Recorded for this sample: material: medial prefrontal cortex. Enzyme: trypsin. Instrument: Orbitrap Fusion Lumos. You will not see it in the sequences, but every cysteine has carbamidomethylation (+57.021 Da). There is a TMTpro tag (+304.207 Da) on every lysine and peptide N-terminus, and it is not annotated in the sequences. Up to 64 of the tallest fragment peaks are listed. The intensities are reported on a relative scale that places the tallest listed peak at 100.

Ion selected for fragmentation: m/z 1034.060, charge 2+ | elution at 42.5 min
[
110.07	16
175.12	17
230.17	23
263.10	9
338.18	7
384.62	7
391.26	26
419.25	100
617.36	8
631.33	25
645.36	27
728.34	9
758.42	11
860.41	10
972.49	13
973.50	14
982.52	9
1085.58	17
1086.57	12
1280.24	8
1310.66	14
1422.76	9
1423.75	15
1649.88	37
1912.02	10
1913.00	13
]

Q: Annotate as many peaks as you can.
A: {"175.12": "y(1) +R", "631.33": "y(5)", "972.49": "y(8) +LNN", "1085.58": "y(9) +L", "1422.76": "y(12) +ISH", "419.25": "b(1) +N", "645.36": "b(3) +PE", "982.52": "b(6) +ISH", "728.34": "y(6)-NH3", "391.26": "a(1)", "617.36": "a(3)", "338.18": "internal ISH", "110.07": "imm(H)", "973.50": "y(8) isotope"}

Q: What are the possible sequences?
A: NPEISHLLNNPDIMR
Estimated confidence: 99%

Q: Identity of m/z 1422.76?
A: m/z 1422.76 represents y(12), namely the last 12 residues (ISHLLNNPDIMR), charge 1+.

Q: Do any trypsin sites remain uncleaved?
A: Zero missed sites.

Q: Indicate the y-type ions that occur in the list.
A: y1, y5, y8, y9 and y12.